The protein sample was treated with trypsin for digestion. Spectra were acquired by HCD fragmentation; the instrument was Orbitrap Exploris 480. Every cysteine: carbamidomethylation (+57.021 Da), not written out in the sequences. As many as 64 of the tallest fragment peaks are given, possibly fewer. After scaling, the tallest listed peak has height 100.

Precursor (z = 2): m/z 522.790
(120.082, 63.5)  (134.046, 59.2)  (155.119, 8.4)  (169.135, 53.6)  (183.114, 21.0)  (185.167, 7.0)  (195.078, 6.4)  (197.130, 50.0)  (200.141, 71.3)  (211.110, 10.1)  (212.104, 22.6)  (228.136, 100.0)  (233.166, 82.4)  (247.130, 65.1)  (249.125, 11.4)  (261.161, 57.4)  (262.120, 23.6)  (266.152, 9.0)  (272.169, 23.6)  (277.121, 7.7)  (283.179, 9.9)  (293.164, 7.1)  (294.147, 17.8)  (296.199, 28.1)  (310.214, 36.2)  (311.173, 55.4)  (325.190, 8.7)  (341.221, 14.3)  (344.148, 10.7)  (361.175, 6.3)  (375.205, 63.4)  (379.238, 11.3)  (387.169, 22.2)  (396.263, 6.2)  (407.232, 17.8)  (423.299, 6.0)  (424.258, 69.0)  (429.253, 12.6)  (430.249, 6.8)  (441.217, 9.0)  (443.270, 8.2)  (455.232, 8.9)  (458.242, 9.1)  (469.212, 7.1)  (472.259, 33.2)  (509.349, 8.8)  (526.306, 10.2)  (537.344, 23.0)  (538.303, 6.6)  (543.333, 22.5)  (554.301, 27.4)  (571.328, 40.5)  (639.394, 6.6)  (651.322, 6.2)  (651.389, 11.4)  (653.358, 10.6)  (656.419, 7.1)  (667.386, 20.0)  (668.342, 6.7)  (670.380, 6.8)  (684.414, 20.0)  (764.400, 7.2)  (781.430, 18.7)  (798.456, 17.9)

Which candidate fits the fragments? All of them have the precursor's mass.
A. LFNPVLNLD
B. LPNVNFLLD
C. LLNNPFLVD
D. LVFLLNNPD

A (LFNPVLNLD). Count the b and y ions that match: 10 for A, 6 for B, 2 for C and 1 for D.

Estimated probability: 99%
Matched peaks: internal-LN (228.136) | a2 (233.166) | internal-LN-CO (200.141) | internal-NPVL (424.258) | y2 (247.130) | immonium F (120.082) | b3 (375.205) | y1 (134.046) | b2 (261.161) | internal-NPV (311.173) | internal-PV-CO (169.135) | internal-PV (197.130) | b5 (571.328) | internal-PVL (310.214) | b4 (472.259) | b5-NH3 (554.301) | internal-FN (262.120) | internal-PVLNL (537.344) | internal-NP (212.104) | a5 (543.333) | b6-NH3 (667.386) | b6 (684.414) | b7-NH3 (781.430) | b7 (798.456) | internal-LNL (341.221) | y3-NH3 (344.148) | y6-NH3 (653.358) | internal-FNPV (458.242) | b4-NH3 (455.232) | a6 (656.419) | y6 (670.380) | y3 (361.175)